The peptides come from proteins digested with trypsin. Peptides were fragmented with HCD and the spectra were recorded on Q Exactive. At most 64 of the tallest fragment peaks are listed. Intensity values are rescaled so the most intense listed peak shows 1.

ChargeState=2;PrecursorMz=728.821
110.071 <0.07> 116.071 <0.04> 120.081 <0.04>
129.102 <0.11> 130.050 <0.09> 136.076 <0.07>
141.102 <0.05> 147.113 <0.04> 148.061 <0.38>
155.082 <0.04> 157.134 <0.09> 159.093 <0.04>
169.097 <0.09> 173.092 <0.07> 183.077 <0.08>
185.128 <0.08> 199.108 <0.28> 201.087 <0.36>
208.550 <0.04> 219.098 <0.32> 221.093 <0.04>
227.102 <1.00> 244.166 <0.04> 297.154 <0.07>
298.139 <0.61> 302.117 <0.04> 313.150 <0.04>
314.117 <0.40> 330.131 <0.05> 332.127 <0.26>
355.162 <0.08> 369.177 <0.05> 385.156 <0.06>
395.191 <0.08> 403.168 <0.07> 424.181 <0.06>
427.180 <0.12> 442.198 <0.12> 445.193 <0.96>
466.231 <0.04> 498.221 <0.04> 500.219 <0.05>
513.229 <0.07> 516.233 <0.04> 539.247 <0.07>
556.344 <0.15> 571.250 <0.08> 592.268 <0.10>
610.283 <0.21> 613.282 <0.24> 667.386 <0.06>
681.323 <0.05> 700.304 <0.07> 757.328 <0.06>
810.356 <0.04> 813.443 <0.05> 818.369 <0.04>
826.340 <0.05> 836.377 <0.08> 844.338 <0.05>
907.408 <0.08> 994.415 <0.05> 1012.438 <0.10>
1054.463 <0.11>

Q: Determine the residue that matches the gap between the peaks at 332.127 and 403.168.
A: Difference 71.041, in line with alanine (A) (residue mass 71.037).

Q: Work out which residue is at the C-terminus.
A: E, glutamate.

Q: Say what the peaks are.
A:
m/z 148.061: y1
m/z 219.098: y2
m/z 445.193: y4
m/z 516.233: y5
m/z 613.282: y6
m/z 1054.463: y11
m/z 201.087: b2
m/z 332.127: b3
m/z 403.168: b4
m/z 500.219: b5
m/z 700.304: b7
m/z 757.328: b8
m/z 844.338: b9
m/z 1012.438: b11
m/z 130.050: y1-H2O
m/z 330.131: y3-H2O
m/z 427.180: y4-H2O
m/z 498.221: y5-H2O
m/z 810.356: y9-H2O
m/z 183.077: b2-H2O
m/z 314.117: b3-H2O
m/z 385.156: b4-H2O
m/z 826.340: b9-H2O
m/z 994.415: b11-H2O
m/z 173.092: a2
m/z 141.102: AP-CO internal
m/z 169.097: AP internal
m/z 199.108: PE-CO internal
m/z 227.102: PE internal
m/z 298.139: APE internal
m/z 313.150: AGSP internal
m/z 355.162: PEAG internal
m/z 369.177: APEA internal
m/z 395.191: PAPE internal
m/z 466.231: PAPEA internal
m/z 539.247: PEAGSP internal

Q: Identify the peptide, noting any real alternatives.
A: EAMAPEAGSPAPEAE
Match probability: 0.99
Could also be: -

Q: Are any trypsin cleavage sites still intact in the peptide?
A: The peptide contains none.

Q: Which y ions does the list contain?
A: y1, y2, y4, y5, y6 and y11.

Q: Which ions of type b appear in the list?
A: b2, b3, b4, b5, b7, b8, b9 and b11.